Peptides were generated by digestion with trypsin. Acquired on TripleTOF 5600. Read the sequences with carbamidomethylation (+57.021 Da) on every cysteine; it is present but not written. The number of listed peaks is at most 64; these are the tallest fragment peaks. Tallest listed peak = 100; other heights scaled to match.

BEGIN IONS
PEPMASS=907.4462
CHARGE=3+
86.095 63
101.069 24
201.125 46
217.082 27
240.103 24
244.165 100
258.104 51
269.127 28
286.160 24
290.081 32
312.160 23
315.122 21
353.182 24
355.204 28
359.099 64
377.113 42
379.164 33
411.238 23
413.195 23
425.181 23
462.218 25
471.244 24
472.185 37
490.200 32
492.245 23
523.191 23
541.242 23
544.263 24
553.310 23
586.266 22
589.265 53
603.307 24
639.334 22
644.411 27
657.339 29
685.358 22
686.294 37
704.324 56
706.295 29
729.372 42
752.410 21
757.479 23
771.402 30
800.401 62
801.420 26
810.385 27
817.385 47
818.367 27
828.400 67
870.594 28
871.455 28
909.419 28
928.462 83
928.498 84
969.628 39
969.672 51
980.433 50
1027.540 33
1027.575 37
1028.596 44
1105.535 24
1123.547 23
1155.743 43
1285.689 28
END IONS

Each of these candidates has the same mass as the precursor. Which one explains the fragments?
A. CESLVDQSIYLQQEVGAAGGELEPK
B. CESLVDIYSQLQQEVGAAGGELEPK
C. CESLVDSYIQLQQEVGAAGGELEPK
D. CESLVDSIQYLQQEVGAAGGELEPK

Best fit: B
How many b and y ions does each candidate match? 10 for A, 12 for B, 10 for C and 10 for D.

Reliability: confident, 99%
Ion assignments:
* 244.165 = y2
* 928.462 = y10
* 359.099 = b3-H2O
* 86.095 = immonium L/I
* 800.401 = y8
* 589.265 = b5
* 980.433 = b8
* 817.385 = b7
* 729.372 = y7
* 377.113 = b3
* 472.185 = b4-H2O
* 686.294 = b6-H2O
* 379.164 = internal-YSQ
* 1027.540 = y11
* 290.081 = b2
* 490.200 = b4
* 871.455 = y9
* 355.204 = y3-H2O
* 492.245 = internal-IYSQ